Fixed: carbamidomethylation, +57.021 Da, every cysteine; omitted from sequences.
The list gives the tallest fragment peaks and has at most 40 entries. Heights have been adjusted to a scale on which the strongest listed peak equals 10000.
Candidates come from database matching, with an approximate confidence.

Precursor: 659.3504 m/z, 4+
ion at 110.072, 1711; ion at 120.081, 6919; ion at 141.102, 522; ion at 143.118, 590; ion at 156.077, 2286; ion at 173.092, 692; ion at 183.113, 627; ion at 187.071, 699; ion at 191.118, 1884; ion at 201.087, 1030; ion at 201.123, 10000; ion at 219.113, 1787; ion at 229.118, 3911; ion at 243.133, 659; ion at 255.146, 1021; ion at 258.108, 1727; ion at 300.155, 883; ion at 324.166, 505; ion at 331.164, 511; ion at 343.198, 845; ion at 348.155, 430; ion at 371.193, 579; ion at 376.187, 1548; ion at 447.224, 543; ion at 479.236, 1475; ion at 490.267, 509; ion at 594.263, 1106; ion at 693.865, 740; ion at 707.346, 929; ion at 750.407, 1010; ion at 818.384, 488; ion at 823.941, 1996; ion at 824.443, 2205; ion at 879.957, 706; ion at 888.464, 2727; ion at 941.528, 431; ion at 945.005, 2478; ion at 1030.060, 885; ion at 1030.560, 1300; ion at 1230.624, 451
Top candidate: DLFAEGLLEFLRPAVQQLDSHVH
Certainty: 99%
PTMs: none
Elemental formula: C120H184N32O35
Calculated mass: 2633.3602 Da
Mass error: +4.7 ppm
From protein: SNARE-associated protein Snapin (SNAPIN, O95295)
Observed mass: 2633.372 Da
Order not shown by the fragments: D1-L2, G6-L7, P13-Q17, S20-H21
Fragment ions: immonium H 110.072, immonium F 120.081, y1 156.077, int. AE-CO 173.092, int. EG 187.071, int. FA-CO 191.118, int. AE 201.087, a2 201.123, int. FA 219.113, b2 229.118, int. LE 243.133, y2 255.146, int. AEG 258.108, int. EGL 300.155, int. SHV 324.166, int. FAE 348.155, int. AEGL 371.193, b3 376.187, b4 447.224, y4 479.236, y5 594.263, y12^2 693.865, y6 707.346, y13^2 750.407, y7-NH3 818.384, y14^2 823.941, y14^2 iso1 824.443, y15-NH3^2 879.957, y15^2 888.464, y16^2 945.005, y18^2 1030.060, y18^2 iso1 1030.560, y11 1230.624

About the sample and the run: The sample was taken from Homo sapiens. Fragmentation | HCD.